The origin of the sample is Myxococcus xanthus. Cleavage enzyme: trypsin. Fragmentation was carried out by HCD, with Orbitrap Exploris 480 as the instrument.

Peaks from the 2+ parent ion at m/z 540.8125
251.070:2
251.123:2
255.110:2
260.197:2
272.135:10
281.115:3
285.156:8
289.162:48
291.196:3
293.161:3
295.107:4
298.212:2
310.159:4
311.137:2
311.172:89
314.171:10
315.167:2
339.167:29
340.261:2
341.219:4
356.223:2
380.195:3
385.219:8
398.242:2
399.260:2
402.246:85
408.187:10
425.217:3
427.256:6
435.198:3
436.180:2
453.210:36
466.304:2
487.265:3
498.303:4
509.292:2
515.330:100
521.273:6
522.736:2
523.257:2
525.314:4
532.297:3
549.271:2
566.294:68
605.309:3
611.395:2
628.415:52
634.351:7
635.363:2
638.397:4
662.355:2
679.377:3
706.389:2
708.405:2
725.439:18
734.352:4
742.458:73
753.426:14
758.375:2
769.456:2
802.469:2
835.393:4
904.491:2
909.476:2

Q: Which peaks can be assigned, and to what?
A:
289.162 y2 +NR
402.246 y3 +I
515.330 y4 +L
628.415 y5 +L
742.458 y6 +N
339.167 b4
453.210 b5 +N
566.294 b6 +L
679.377 b7 +L
272.135 y2-NH3
385.219 y3-NH3
498.303 y4-NH3
435.198 b5-H2O
436.180 b5-NH3
549.271 b6-NH3
662.355 b7-NH3
311.172 a4
425.217 a5
532.297 precursor-NH3(2+)
285.156 internal-GIN
340.261 internal-LLI
341.219 internal-INL
398.242 internal-GINL

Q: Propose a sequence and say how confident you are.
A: {"(-17.03)-QGGINLLINR": "99%"}

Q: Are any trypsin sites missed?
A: Zero.

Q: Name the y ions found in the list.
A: y2, y3, y4, y5 and y6.

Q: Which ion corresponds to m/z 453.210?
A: mz=453.210; ion=b5; description=the first 5 residues (QGGIN), charge 1+

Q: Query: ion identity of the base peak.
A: The signal at m/z 515.330 is annotated y4: the last 4 residues (LINR), charge 1+.